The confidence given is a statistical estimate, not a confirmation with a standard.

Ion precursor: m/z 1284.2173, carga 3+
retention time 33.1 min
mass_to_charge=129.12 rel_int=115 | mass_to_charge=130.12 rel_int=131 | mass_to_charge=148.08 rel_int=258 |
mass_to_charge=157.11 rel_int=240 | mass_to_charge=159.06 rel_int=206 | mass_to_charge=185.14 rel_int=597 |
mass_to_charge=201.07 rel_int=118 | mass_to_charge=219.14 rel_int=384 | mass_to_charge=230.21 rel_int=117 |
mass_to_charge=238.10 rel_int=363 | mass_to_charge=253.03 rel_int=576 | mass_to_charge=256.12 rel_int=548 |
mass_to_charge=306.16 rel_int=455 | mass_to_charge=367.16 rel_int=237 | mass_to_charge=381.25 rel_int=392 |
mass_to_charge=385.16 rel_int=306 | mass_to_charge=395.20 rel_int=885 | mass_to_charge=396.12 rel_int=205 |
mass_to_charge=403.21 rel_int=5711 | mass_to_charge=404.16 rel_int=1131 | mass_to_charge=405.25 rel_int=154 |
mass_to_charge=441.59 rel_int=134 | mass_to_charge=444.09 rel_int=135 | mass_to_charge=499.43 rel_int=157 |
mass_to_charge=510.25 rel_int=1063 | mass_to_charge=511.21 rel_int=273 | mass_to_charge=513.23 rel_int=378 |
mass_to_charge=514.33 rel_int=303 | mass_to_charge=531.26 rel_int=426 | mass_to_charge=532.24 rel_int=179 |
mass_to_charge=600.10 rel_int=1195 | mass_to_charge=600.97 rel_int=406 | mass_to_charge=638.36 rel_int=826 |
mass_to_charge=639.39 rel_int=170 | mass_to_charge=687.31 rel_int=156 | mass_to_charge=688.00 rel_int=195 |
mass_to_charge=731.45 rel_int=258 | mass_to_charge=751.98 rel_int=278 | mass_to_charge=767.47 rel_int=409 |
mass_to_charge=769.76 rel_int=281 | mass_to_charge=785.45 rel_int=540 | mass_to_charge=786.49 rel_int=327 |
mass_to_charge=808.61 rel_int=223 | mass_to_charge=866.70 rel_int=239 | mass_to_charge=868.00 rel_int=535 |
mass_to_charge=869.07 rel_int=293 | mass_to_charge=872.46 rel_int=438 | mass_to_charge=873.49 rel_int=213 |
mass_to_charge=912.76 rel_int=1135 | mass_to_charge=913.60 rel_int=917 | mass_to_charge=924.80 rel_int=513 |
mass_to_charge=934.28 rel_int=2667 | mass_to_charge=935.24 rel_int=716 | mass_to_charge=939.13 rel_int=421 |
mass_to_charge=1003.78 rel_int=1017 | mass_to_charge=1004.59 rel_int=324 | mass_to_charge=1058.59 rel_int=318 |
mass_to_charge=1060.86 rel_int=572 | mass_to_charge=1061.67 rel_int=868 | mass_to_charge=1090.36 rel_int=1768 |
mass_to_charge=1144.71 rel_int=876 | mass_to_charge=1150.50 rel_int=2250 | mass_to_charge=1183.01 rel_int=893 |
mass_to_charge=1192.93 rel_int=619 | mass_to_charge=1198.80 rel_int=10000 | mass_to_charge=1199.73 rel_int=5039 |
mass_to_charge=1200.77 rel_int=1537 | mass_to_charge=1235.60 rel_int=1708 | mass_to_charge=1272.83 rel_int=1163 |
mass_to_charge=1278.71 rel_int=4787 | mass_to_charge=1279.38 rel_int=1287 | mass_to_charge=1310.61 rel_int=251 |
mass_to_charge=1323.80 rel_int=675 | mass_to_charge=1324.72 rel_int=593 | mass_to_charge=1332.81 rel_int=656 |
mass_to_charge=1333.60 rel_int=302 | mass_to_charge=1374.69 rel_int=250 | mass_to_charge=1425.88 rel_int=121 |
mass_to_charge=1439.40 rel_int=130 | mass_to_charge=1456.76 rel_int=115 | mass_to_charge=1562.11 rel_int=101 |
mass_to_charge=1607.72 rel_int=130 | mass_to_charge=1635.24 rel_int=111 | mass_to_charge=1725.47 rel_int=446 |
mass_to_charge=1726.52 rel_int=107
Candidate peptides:
  WAHDKFSGEEGEIEDDESGTENREEKDSLQPSAE, 0.99
Modified residues: none; Formula: C159H236N44O68; Calculated mass: 3849.6362 Da; Mass error: -1.6 ppm; Bonds covered: 21 of 33; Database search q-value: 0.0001; Protein: Thyroid hormone receptor-associated protein 3 (Thrap3, Q569Z6); Protein positions: 918-951; Organism: Mus musculus
What each peak is: y1 (148.08) | y2 (219.14) | y3 (306.16) | y4 (403.21) | y5 (531.26) | y7 (731.45) | y13²⁺ (751.98) | y17²⁺ (939.13) | y18²⁺ (1003.78) | y19²⁺ (1060.86) | y21²⁺ (1183.01) | y24²⁺ (1332.81) | y32³⁺ (1198.80) | b3 (395.20) | b4 (510.25) | b5 (638.36) | b6 (785.45) | b7 (872.46) | b9 (1058.59) | b14²⁺ (808.61) | b24²⁺ (1374.69) | b30³⁺ (1150.50) | b33³⁺ (1235.60) | y4-H2O (385.16) | y5-H2O (513.23) | b6-H2O (767.47) | a3 (367.16) | b3 M+1 (396.12) | y4 M+1 (404.16) | b4 M+1 (511.21) | y5 M+1 (532.24) | b5 M+1 (639.39) | b6 M+1 (786.49) | b7 M+1 (873.49)

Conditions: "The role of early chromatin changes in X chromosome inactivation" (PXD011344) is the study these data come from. The sample material stems from Mus musculus. The study examines the order of chromatin and transcription changes during X chromosome loss of activity, induced by doxycycline-driven Xist expression in female mouse embryonic stem cells. To find HDAC3 interaction partners, anti-FLAG immunoprecipitations from endogenously 3xFLAG-tagged HDAC3 cells were compared with untagged parental cells by label-free mass spectrometry, in five replicates each. Sample details: strain: TX1072 female embryonic stem cell line or derived clone; material: embryonic stem cell nuclear extract; extract: anti-FLAG immunoprecipitation, on-bead digest. The proteins underwent trypsin digestion. Setup: Orbitrap Fusion, HCD. The fragment scans are low resolution (about ±0.5 m/z).